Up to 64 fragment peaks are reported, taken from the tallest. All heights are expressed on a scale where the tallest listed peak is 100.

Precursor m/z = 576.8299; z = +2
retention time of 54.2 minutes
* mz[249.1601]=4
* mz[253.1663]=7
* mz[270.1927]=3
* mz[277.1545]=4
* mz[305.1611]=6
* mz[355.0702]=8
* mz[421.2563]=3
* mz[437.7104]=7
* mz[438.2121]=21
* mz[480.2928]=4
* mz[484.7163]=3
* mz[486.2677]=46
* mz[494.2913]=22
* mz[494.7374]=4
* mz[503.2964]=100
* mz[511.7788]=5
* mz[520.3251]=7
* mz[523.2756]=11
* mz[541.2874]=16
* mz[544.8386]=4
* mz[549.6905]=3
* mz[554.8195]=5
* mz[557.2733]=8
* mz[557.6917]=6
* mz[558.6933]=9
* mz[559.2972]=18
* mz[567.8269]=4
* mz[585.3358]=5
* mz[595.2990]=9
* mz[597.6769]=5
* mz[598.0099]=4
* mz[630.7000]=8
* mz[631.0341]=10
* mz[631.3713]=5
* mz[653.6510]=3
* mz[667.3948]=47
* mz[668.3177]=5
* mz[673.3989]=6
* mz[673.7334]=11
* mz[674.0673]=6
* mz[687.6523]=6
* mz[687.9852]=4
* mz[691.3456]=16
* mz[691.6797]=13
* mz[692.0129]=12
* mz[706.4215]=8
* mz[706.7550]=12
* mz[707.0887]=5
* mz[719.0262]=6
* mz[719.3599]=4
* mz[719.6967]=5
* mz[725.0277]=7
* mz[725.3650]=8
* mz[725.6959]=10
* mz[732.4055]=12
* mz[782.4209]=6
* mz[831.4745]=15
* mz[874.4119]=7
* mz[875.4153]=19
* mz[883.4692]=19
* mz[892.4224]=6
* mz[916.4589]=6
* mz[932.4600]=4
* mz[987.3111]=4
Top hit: LRTDVFVRF (99%)
Formula: C54H85N15O13
Calculated monoisotopic mass: 1151.6451 Da
From protein: Cyclin-L2 (CCNL2, Q96S94)
Neutral mass: 1151.645 Da
Residues the ladder does not order: L1-R2
Identified fragments:
y3 421.2563
y5 667.3948
y6 782.4209
y7 883.4692
b2 270.1927
b4 486.2677
b5 585.3358
b6 732.4055
b7 831.4745
b8(2+) 494.2913
y2-NH3 305.1611
y8-NH3(2+) 511.7788
b2-NH3 253.1663
p-H2O(2+) 567.8269

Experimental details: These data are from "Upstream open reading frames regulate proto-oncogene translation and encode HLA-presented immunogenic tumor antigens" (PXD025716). The sample analysed here came from Homo sapiens. The sample: material: CD34-enriched hematopoietic progenitor cells from mobilized blood; clinical group: benign (no hematological malignancy); extract: HLA class I peptides (W6/32 immunoaffinity); method: nano-LC-MS/MS, Orbitrap Fusion Lumos, CID, positive. Protease: none. Fragmentation used: CID.